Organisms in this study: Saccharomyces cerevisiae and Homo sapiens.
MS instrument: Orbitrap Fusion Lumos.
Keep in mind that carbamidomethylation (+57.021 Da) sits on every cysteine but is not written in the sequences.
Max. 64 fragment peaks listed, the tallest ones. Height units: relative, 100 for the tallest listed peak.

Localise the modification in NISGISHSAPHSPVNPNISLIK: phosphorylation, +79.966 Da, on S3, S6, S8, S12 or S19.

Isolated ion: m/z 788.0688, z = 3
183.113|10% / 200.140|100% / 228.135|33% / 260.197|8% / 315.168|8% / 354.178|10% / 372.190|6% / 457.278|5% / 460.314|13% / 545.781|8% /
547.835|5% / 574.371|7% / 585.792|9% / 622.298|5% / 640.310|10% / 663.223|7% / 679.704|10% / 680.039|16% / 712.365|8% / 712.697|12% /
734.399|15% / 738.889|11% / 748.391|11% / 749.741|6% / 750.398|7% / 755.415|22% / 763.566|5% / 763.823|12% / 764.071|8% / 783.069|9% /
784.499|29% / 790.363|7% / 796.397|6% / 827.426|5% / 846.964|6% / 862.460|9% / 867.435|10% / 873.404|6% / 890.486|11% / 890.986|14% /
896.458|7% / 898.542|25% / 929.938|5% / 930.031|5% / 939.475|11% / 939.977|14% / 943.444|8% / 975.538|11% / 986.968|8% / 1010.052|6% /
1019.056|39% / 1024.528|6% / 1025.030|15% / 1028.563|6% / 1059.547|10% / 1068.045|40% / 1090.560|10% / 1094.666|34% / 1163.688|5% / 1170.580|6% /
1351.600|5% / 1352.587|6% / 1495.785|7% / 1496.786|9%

Site: S12. Peptide: NISGISHSAPHS[Phospho]PVNPNISLIK. S12 accounts for y13^2+ at 748.391, b9 at 867.435 and y13 at 1495.785, which S8 cannot do. Ion evidence (y13^2+ at 748.391, b9 at 867.435 and y13 at 1495.785) fits S12, not S6. The site that agrees with y7 at 784.499, y8 at 898.542 and y10 at 1094.666 is S12 and not S19.

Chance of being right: 0.99
Explained peaks:
- y2, 260.197
- y4, 460.314
- y7, 784.499
- y8, 898.542
- y10, 1094.666
- y10^2+, 547.835
- y13, 1495.785
- y13^2+, 748.391
- y15^2+, 827.426
- y17^2+, 939.475
- y19^2+, 1024.528
- y20^2+, 1068.045
- y20^3+, 712.365
- b2, 228.135
- b3, 315.168
- b4, 372.190
- b8, 796.397
- b9, 867.435
- y11-H3PO4, 1163.688
- y16-H3PO4^2+, 846.964
- y17-H3PO4^2+, 890.486
- y19-H3PO4^2+, 975.538
- y20-H3PO4^2+, 1019.056
- b4-H2O, 354.178
- b12-H3PO4, 1170.580
- b12-H3PO4^2+, 585.792
- b18-NH3^2+, 943.444
- b19-NH3^2+, 986.968
- a2, 200.140
- prec-H3PO4^3+, 755.415
- y20^3+ M+1, 712.697
- y17-H3PO4^2+ M+1, 890.986
- y17^2+ M+1, 939.977
- y13 M+1, 1496.786